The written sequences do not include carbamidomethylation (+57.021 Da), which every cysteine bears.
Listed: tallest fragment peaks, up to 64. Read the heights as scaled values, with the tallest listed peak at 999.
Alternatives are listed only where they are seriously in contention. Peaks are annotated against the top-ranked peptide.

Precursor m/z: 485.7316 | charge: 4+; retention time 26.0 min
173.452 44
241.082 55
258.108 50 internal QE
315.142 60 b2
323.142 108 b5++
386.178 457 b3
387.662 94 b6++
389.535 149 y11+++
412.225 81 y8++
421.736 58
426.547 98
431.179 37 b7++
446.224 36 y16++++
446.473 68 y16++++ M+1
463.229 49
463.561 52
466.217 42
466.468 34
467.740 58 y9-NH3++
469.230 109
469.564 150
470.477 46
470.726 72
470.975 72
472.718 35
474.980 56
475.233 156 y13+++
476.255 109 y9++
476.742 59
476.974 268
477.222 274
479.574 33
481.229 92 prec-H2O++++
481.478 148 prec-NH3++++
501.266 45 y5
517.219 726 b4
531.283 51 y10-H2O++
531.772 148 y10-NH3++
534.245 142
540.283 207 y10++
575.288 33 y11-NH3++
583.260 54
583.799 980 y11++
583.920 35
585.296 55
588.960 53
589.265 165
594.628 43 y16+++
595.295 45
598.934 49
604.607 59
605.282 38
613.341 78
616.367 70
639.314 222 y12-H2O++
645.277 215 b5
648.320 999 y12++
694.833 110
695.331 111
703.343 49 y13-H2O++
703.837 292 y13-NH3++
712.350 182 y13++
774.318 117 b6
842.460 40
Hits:
- (carb)-DRAMQESQQGHKGEAPK, probability 0.75
- other, probability 0.25

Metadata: The biological material was derived from Mus musculus. Recorded for this sample: run type: fraction series; strain: C57BL/6; material: hippocampus; extract: synaptosome fraction; treatment: DSSO cross-linking; fraction: SCX fraction 19. The sample was digested using trypsin. Spectra were acquired by CID fragmentation; the instrument was LTQ Orbitrap Elite.